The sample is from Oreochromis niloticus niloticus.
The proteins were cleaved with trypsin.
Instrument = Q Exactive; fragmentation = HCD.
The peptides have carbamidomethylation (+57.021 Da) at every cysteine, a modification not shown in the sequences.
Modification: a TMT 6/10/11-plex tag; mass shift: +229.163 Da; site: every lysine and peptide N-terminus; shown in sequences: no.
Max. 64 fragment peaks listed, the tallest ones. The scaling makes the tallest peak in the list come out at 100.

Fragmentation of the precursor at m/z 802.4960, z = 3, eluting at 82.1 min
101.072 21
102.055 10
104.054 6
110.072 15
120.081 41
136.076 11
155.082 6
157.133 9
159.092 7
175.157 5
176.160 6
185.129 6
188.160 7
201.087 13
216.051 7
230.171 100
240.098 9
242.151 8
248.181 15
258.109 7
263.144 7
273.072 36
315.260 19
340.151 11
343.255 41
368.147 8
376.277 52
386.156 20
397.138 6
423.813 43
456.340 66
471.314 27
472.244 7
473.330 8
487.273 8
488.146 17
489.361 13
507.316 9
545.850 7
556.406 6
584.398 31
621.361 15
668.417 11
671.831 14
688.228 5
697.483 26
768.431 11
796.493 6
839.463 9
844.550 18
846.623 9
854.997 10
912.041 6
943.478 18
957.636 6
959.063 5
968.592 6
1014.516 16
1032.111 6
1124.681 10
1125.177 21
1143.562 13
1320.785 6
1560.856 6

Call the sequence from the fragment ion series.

Precursor m/z 802.4960, charge 3+, neutral mass 2404.466 Da.

y series, C-terminal end first, starting from the mass of water plus a proton (19.018):
y1 376.277: +357.259 = K(+229.16)
y2 489.361: +113.084 = L/I
y3 846.623: +357.262 = K(+229.16)
y 1320.785: +474.162 = a gap, left open
Beyond the last y ion, up to the whole peptide (MH+): 1084.69 = a gap, left open

b series | from N-terminus | start H+ (1.007):
b1 343.255: +342.248 = L/I with the terminal +229.16
b2 471.314: +128.059 = Q
b3 584.398: +113.084 = L/I
b4 697.483: +113.085 = L/I
b5 844.550: +147.067 = F
b6 957.636: +113.086 = L/I

Across the two ladders, b 957.636 to the complement of y 1320.785: 128.06 = Q

From these steps alone: LQLLFLQ<gap 474.162>KLK. I and L are not distinguished.

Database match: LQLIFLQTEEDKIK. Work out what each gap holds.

474.162 Da is TEED, whose residues add up to 474.160.
Its calculated mass is 2404.455 Da, and the precursor gives 2404.466.

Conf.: 99%
Interpreted peaks:
- 101.07: immonium Q
- 102.06: immonium E
- 120.08: immonium F
- 230.17: cleaved tag
- 315.26: a1
- 343.26: b1
- 376.28: y1
- 423.81: y3(2+)
- 471.31: b2
- 472.24: LQTE internal
- 489.36: y2
- 545.85: y5(2+)
- 556.41: a3
- 584.40: b3
- 697.48: b4
- 796.49: parent-H2O(3+)
- 844.55: b5
- 846.62: y3
- 855.00: y10(2+)
- 957.64: b6
- 959.06: b12(2+)
- 1032.11: y13(2+)
- 1320.79: y7